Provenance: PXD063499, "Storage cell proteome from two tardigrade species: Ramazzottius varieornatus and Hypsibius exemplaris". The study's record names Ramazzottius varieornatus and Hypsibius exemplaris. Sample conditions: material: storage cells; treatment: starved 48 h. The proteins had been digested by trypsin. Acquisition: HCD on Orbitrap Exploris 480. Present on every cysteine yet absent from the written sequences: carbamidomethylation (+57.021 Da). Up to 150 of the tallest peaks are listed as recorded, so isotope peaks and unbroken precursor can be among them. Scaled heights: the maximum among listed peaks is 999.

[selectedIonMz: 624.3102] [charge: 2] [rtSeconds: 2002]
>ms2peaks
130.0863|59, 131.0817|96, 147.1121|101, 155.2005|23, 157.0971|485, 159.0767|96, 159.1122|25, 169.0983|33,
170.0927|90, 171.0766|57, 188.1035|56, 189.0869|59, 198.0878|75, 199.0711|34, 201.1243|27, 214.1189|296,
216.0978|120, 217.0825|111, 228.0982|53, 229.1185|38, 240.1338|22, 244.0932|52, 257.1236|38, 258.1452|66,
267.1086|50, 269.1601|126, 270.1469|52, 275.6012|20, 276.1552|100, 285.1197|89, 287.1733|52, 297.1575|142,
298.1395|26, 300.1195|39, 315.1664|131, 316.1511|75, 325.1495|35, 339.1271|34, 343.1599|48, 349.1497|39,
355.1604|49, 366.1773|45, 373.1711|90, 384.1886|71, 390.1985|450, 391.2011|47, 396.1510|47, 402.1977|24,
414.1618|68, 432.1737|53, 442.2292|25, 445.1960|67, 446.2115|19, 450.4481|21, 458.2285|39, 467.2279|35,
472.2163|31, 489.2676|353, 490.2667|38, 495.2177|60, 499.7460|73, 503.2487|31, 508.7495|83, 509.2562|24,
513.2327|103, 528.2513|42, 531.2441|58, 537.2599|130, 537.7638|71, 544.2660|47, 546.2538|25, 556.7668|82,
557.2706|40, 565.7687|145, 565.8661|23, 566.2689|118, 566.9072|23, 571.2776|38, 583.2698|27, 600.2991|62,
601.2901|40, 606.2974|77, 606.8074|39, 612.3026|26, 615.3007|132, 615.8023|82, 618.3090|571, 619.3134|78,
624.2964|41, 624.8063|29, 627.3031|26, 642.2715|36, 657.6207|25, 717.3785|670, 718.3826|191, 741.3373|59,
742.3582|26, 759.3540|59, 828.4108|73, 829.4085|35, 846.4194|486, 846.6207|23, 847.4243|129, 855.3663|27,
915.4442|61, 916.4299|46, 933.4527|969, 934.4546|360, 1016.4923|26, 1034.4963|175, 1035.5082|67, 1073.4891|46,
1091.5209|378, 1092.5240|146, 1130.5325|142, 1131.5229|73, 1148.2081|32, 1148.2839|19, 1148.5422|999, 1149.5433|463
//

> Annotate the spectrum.
147.11 is y1 +K, 276.16 is y2 +E, 390.20 is y3 +N, 489.27 is y4 +V, 618.31 is y5 +E, 717.38 is y6 +V, 846.42 is y7 +E, 933.45 is y8 +S, 467.23 is y8++, 1034.50 is y9 +T, 1091.52 is y10 +G, 1148.54 is y11 +G, 157.10 is b2 +VG, 214.12 is b3 +G, 315.17 is b4 +T, 402.20 is b5 +S, 531.24 is b6 +E, 759.35 is b8 +VE, 130.09 is y1-NH3, 258.15 is y2-H2O, 373.17 is y3-NH3, 600.30 is y5-H2O, 828.41 is y7-H2O, 915.44 is y8-H2O, 916.43 is y8-NH3, 458.23 is y8-H2O++, 1016.49 is y9-H2O, 508.75 is y9-H2O++, 537.26 is y10-H2O++, 1130.53 is y11-H2O, 565.77 is y11-H2O++, 297.16 is b4-H2O, 384.19 is b5-H2O, 513.23 is b6-H2O, 612.30 is b7-H2O, 741.34 is b8-H2O, 287.17 is a4, 503.25 is a6, 615.30 is precursor-H2O++, 131.08 is int. GT-CO, 159.08 is int. GT, 171.08 is int. TS-H2O, 189.09 is int. TS, 198.09 is int. GGT-H2O, 199.07 is int. SE-H2O, 201.12 is int. EV-CO, 216.10 is int. GGT, 217.08 is int. SE, 229.12 is int. EV, 244.09 is int. NE, 298.14 is int. SEV-H2O, 316.15 is int. SEV, 325.15 is int. EVN-H2O, 343.16 is int. EVN, 442.23 is int. VEVN, 445.20 is int. SEVE, 391.20 is y3 iso1, 490.27 is y4 iso1, 509.26 is y9-H2O++ iso1, 537.76 is y10-H2O++ iso1, 566.27 is y11-H2O++ iso1, 615.80 is precursor-H2O++ iso1, 619.31 is y5 iso1, 718.38 is y6 iso1, 829.41 is y7-H2O iso1, 847.42 is y7 iso1, 934.45 is y8 iso1, 1035.51 is y9 iso1, 1092.52 is y10 iso1, 1149.54 is y11 iso1

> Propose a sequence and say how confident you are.
1. VGGTSEVEVNEK 99%